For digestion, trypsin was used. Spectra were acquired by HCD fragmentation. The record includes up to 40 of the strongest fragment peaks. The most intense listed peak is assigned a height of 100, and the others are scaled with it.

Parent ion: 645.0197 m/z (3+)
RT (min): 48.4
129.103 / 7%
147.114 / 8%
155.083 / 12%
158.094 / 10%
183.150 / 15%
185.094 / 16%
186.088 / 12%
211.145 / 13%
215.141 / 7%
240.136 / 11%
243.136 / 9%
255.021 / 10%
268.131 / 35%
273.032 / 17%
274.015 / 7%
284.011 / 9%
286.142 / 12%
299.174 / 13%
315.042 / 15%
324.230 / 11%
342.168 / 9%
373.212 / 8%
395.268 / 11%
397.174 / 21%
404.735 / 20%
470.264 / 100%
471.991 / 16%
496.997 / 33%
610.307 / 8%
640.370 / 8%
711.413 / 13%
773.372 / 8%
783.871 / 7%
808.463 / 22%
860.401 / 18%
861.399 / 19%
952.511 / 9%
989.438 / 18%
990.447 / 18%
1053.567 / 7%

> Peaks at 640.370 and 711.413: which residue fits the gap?
Gap 71.043: alanine (A), residue mass 71.037.

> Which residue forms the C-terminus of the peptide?
Lysine, symbol K.

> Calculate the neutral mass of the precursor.
From (m/z − 1.00728) × 3 we get 1932.037 Da.

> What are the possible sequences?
{"[+42.0106]-AATEPILAATGSPAAVPPEK": "99%"}

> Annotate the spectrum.
y1-H2O	129.10
y1	147.11
int. PI-CO	183.15
b2	185.09
int. PI	211.15
int. PAA	240.14
b3-H2O	268.13
b3	286.14
int. PIL	324.23
y3	373.21
int. PILA	395.27
b4-H2O	397.17
y8^2	404.74
y4	470.26
y6	640.37
y7	711.41
y8	808.46
y10	952.51
y11	1053.57

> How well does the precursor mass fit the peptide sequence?
Calculated m/z: 645.0141; error: +8.7 ppm.

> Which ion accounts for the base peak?
Assignment for m/z 470.264: y4, i.e. the last 4 residues (PPEK), charge 1+.